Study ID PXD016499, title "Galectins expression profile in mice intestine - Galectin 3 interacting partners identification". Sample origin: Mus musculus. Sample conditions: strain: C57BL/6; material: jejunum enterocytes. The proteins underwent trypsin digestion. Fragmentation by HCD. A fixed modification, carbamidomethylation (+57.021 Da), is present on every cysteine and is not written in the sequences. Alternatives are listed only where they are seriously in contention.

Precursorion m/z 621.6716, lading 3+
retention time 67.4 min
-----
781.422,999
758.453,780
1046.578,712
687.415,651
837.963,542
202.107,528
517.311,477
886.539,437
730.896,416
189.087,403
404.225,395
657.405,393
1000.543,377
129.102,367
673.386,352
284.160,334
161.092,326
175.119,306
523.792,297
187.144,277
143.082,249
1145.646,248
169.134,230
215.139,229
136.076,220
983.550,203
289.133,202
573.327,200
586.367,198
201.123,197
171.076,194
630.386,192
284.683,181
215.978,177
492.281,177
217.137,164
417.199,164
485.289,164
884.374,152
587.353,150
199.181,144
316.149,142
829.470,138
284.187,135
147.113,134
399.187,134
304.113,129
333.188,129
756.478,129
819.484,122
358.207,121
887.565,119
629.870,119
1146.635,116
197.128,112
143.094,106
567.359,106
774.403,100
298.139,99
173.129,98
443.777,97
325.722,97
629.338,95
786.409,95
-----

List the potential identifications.
1) STLTDSLVCKAGIIASAR	0.99

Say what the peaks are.
161.092 -> a2; 171.076 -> b2-H2O; 173.129 -> SL-CO internal; 175.119 -> y1; 187.144 -> TL-CO internal; 189.087 -> b2; 197.128 -> TL-H2O internal; 201.123 -> SL internal; 215.139 -> TL internal; 284.160 -> b3-H2O; 289.133 -> CK internal; 298.139 -> DSL-H2O internal; 304.113 -> TDS internal; 316.149 -> DSL internal; 333.188 -> y3; 404.225 -> y4; 417.199 -> LTDS internal; 443.777 -> y9^2+; 517.311 -> y5; 523.792 -> y10^2+; 573.327 -> y11^2+; 629.870 -> y12^2+; 673.386 -> y13^2+; 687.415 -> y7; 730.896 -> y14^2+; 758.453 -> y8; 781.422 -> y15^2+; 837.963 -> y16^2+; 886.539 -> y9; 1046.578 -> y10; 1145.646 -> y11